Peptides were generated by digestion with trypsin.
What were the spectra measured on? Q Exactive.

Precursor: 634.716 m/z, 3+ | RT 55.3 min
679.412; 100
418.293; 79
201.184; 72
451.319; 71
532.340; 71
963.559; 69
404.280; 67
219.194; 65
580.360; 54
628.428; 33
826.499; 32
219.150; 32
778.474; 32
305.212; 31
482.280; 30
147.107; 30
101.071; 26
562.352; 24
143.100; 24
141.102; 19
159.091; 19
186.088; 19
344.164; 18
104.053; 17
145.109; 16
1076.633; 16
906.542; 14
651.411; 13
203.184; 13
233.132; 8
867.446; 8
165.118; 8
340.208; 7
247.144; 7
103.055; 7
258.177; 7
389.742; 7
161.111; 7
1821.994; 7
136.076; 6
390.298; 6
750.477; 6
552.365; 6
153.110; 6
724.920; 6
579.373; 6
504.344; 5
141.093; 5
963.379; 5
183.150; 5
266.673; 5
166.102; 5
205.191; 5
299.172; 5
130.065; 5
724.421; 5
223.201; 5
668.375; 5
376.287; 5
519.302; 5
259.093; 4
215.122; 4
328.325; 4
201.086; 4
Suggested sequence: [iTRAQ8plex]-VQFVQGIFVEK[iTRAQ8plex]
Match probability: 99%
Could also be: n/a
Share of listed intensity explained: 53%
Backbone bonds with an ion: 9 of 10
Neutral mass: 1901.126 Da
Specificity: one end was not made by the enzyme
Stretches of unproven order: F8-V9
Peak identities:
mz,ion
101.07,imm. Q
186.09,internal-QG
219.15,internal-FV-CO
247.14,internal-FV
299.17,internal-QGI
305.21,tag ion
376.29,a1
404.28,b1
451.32,y1
504.34,a2
532.34,b2
562.35,y2-H2O
580.36,y2
651.41,a3
679.41,b3
750.48,a4
778.47,b4
826.50,y4
906.54,b5
963.56,b6
1076.63,b7